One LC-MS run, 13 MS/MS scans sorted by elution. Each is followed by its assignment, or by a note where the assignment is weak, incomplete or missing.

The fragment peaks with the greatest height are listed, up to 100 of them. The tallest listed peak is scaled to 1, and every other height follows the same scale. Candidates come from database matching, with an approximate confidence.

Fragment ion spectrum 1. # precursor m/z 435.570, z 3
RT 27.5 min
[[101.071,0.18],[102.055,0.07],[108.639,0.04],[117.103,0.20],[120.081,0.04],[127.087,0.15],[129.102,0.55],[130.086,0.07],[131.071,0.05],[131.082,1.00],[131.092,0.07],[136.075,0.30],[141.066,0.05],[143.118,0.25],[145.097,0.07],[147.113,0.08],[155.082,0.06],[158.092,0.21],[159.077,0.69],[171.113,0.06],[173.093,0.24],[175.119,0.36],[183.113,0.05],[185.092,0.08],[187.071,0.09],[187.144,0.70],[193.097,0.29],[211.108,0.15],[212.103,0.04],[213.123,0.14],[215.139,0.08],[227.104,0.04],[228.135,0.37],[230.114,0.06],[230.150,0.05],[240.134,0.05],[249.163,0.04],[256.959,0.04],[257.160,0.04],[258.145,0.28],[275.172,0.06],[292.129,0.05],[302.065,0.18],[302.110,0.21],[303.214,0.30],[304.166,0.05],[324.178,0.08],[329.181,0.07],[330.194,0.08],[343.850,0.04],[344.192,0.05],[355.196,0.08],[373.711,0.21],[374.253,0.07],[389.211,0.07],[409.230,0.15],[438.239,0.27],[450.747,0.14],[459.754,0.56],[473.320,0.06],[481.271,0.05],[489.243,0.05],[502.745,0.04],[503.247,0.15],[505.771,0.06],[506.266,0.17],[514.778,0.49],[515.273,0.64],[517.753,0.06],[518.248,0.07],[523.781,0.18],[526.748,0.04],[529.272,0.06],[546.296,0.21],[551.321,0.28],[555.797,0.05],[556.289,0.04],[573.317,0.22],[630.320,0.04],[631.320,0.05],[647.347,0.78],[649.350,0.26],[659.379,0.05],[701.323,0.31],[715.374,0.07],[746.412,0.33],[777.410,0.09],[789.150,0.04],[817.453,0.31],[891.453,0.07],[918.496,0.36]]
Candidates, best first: none found

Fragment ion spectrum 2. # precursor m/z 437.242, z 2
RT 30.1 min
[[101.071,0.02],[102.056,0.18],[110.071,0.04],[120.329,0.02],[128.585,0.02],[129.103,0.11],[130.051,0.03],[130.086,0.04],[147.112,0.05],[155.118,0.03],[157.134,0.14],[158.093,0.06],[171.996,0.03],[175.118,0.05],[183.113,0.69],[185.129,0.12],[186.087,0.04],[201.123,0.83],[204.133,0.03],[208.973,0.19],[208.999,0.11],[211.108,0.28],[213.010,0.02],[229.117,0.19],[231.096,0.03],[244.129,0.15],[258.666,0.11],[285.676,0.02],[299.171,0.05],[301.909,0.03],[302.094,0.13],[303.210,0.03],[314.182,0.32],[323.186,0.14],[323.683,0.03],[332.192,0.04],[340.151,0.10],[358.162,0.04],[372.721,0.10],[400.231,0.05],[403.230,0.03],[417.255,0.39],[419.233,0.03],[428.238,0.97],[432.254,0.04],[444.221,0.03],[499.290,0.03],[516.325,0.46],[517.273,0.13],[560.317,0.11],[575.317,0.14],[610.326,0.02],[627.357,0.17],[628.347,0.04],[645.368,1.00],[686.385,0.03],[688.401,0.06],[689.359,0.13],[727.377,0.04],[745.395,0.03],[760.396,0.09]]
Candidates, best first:
  NALTAAGAGK	70%
Ion assignments: {"y1-H2O": 129.10, "y1-NH3": 130.09, "y1": 147.11, "a2": 158.09, "b2": 186.09, "y2": 204.13, "b3": 299.17, "y4-H2O": 314.18, "y4": 332.19, "y5": 403.23, "precursor-H2O^2": 428.24, "y7": 575.32, "y8": 688.40, "b9": 727.38}
Likely also present: LAEQGISR, charge 2, m/z 437.24; its peaks: y1 175.12, b2 185.13, y4 432.25, y5 560.32, y6 689.36, y7 760.40

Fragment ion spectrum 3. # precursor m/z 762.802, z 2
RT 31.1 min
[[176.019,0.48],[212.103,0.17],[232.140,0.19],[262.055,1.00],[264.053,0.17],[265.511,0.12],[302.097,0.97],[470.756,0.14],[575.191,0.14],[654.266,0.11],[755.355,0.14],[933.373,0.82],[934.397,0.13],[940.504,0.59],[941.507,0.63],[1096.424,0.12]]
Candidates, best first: no peptide assigned

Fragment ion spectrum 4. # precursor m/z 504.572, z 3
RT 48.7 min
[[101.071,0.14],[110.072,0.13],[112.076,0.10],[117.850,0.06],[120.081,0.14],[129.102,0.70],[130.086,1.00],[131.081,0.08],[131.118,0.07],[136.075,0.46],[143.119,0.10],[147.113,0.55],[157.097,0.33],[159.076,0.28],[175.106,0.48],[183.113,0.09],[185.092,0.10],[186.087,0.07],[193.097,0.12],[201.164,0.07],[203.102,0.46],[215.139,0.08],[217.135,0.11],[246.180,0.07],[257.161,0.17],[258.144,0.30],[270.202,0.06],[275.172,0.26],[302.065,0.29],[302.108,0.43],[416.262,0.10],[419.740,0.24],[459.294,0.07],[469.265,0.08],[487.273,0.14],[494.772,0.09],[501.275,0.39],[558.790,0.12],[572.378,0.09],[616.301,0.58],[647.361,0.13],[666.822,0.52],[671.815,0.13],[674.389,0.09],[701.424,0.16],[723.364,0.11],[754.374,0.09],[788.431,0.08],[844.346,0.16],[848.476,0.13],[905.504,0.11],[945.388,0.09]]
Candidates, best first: no confident match

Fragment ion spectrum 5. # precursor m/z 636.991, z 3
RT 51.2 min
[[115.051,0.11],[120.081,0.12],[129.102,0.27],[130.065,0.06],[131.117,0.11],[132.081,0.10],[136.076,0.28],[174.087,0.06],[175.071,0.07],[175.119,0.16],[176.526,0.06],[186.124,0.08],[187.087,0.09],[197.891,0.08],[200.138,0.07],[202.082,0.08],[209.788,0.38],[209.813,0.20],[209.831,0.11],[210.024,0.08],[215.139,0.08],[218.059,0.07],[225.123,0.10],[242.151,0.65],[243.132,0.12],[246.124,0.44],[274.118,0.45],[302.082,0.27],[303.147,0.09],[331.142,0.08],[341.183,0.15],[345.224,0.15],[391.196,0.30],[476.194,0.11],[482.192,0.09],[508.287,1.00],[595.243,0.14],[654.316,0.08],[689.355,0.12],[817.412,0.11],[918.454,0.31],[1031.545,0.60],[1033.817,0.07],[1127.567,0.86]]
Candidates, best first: no peptide assigned

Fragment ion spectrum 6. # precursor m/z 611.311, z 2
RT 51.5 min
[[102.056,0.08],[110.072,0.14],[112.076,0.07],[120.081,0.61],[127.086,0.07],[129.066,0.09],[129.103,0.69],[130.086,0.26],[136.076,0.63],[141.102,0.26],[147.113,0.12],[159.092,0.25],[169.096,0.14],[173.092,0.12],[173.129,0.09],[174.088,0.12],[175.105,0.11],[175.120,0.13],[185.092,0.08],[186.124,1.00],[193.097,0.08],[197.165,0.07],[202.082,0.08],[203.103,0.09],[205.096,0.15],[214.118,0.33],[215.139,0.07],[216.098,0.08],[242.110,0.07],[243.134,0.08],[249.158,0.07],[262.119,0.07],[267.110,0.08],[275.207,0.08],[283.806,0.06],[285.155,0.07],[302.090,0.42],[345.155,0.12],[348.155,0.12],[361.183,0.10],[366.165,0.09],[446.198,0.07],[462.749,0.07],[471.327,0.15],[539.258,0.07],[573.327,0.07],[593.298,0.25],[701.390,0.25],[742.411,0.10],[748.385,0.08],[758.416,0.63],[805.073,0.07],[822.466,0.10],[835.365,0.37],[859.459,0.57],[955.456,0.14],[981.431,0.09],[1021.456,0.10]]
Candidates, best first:
  FGGTTGGADIVAR	85%
Mods: none
Calculated monoisotopic mass: 1220.6149 Da
Intensity explained: 26%
Backbone bonds with an ion: 7 of 12
Species: Liquorilactobacillus hordei
Ion assignments: {"F immonium": 120.08, "y1": 175.12, "b2": 205.10, "internal-GGT": 216.10, "b3": 262.12, "b4-H2O": 345.16, "b5-H2O": 446.20, "y5": 573.33, "y7": 701.39, "y8": 758.42, "y9": 859.46}

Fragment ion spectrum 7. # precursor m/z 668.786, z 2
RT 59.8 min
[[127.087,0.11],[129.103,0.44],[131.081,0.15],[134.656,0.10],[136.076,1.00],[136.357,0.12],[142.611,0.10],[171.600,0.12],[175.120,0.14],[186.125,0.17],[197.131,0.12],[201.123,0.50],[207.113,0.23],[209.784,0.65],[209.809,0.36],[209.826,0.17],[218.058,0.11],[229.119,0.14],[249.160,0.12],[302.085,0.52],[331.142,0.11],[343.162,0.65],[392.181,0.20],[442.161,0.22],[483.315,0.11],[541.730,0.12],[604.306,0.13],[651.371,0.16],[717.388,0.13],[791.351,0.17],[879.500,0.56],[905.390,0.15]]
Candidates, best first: no reliable match

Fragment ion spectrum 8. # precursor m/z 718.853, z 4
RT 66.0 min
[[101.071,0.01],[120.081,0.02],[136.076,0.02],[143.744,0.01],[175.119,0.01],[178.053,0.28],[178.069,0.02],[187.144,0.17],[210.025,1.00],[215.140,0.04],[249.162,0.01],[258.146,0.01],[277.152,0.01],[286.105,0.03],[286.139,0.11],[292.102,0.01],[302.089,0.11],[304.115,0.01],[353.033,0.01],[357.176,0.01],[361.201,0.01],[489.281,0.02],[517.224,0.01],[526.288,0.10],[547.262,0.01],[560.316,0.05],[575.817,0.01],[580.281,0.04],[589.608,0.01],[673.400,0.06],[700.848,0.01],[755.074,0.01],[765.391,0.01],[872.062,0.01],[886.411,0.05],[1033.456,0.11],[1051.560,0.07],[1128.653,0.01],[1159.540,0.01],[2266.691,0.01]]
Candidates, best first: unidentified

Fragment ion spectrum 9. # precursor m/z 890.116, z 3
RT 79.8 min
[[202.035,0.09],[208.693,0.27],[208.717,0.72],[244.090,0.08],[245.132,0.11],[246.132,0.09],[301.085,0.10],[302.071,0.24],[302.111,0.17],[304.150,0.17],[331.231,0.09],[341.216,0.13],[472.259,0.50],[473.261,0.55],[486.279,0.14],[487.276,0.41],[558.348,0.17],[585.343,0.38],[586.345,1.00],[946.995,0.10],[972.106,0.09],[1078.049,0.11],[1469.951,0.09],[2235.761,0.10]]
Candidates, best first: no reliable match

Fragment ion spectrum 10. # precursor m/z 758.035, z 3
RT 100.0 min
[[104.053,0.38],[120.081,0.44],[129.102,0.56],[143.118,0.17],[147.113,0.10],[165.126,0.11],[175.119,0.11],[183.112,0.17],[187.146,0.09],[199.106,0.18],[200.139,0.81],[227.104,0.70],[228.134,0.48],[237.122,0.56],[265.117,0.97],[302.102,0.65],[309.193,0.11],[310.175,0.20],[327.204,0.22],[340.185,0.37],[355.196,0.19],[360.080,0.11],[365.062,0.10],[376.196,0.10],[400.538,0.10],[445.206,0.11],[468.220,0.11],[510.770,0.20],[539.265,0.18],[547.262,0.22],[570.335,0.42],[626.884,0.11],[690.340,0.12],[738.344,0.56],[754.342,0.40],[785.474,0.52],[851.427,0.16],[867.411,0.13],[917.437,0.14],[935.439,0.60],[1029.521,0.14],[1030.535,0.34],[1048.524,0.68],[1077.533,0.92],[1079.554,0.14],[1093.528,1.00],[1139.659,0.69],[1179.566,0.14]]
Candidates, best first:
  IKGEFSGDTIMPELPM[Oxidation]DTFK	75%
  IKGEFSGDTIM[Oxidation]PELPMDTFK	15%
Species: Liquorilactobacillus hordei
Ion assignments under the best match: {"M immonium": 104.05, "F immonium": 120.08, "y1-H2O": 129.10, "y1": 147.11, "internal-PEL": 340.19, "b9^2": 468.22, "y9^2": 547.26, "y6-CH4SO": 690.34, "y6": 754.34, "y7": 867.41, "b9-H2O": 917.44, "b9": 935.44, "y9-CH4SO": 1029.52, "b10": 1048.52, "y9": 1093.53, "b11": 1179.57}

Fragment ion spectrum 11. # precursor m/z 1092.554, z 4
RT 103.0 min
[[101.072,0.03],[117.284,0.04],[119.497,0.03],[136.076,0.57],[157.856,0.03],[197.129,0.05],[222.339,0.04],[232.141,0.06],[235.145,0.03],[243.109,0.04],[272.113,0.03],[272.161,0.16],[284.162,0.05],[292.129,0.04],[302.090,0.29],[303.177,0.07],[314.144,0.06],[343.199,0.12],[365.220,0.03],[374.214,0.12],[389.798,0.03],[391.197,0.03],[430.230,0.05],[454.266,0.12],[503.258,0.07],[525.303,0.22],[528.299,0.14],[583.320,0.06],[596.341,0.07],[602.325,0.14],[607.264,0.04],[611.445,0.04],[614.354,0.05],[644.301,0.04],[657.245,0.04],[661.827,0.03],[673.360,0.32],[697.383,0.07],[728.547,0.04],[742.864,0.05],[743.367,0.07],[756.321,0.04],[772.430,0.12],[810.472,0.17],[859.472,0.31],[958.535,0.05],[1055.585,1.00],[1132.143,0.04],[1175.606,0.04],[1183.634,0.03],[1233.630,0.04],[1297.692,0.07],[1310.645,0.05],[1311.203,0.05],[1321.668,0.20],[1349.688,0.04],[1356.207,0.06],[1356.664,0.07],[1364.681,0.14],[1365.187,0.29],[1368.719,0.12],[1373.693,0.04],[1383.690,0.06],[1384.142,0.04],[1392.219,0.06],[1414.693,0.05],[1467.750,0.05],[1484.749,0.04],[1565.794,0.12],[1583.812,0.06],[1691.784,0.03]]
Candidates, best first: none found

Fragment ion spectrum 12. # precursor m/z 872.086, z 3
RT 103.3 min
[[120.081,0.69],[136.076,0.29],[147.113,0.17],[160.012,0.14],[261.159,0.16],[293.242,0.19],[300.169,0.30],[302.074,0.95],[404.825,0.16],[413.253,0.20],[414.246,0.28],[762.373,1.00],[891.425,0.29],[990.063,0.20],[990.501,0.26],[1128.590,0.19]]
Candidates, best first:
  NKVNPEDAFIYDFAVEPEFQNK	90%
Mods: none
Calculated monoisotopic mass: 2613.2387 Da
Intensity explained: 56%
Backbone bonds with an ion: 6 of 21
Species: Liquorilactobacillus hordei
Ion assignments: {"F immonium": 120.08, "Y immonium": 136.08, "y1": 147.11, "y2": 261.16, "y6": 762.37, "y7": 891.43, "y8": 990.50, "b10": 1128.59}

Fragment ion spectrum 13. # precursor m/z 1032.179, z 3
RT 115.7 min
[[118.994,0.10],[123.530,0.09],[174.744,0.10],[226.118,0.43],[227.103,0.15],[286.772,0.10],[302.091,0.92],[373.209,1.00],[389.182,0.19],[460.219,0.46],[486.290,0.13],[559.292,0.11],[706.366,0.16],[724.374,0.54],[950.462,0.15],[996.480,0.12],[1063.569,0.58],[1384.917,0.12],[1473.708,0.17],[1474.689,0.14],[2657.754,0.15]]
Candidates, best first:
  IMQHTLPEIPQYAVFDSQFFTDLPEK	90%
Mods: none
Calculated monoisotopic mass: 3093.5158 Da
Intensity explained: 69%
Backbone bonds with an ion: 7 of 25
Species: Liquorilactobacillus hordei
Ion assignments: {"internal-PQ": 226.12, "internal-PE": 227.10, "y3": 373.21, "internal-PQY": 389.18, "internal-PQYA": 460.22, "y4": 486.29, "b6-H2O": 706.37, "b6": 724.37, "b8": 950.46, "b9": 1063.57, "y12": 1473.71, "b25^2": 1474.69}

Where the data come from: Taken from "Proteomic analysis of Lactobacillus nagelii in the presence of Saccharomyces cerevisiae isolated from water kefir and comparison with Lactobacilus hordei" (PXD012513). Conditions of this sample: organism: Liquorilactobacillus hordei; strain: TMW 1.1822; material: whole culture cells; treatment: none (single culture); time: 10 hour; medium: water kefir medium. The sample was digested using trypsin. Data were collected with HCD fragmentation on Q Exactive HF.